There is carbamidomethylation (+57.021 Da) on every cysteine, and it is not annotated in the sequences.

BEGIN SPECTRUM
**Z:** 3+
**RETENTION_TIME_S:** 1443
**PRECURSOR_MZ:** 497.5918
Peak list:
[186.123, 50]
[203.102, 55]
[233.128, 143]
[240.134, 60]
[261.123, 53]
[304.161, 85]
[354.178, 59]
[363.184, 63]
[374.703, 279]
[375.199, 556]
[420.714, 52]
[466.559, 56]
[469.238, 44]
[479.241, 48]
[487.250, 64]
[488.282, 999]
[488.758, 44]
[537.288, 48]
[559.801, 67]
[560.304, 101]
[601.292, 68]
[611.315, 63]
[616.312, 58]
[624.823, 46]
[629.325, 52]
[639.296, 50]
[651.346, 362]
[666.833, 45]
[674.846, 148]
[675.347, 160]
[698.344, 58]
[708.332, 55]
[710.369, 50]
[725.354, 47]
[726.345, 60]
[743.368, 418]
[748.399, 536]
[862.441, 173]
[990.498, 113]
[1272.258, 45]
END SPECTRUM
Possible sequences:
* AATEKQNPYLAER [99%]
PTMs: none; Elemental formula: C64H103N19O22; Calculated monoisotopic mass: 1489.7525 Da; Precursor mass error: +0.7 ppm; Matched intensity: 82%; Precursor neutral mass: 1489.754 Da; Order taken from the database: T3-E4, E12-R13
What each peak is: 488.282 y(4); 375.199 y(3); 748.399 y(6); 743.368 b(7); 651.346 y(5); 374.703 y(6)(2+); 862.441 y(7); 675.347 y(11)(2+) M+1; 674.846 y(11)(2+); 233.128 internal-PY-CO; 990.498 y(8); 304.161 y(2); 559.801 y(9)(2+); 487.250 internal-TEKQ; 611.315 b(6)-H2O; 363.184 b(7)-H2O(2+); 726.345 b(7)-NH3; 261.123 internal-PY; 629.325 b(6); 420.714 b(8)(2+); 710.369 y(12)(2+); 725.354 b(7)-H2O

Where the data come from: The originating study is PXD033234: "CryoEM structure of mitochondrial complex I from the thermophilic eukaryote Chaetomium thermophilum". The sample was taken from Thermochaetoides thermophila. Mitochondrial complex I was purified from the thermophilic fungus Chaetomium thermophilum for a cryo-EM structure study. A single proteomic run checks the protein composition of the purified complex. Experimental condition: material: purified mitochondrial complex I. The digestion used trypsin. Fragmentation: HCD; instrument: Orbitrap Fusion Lumos.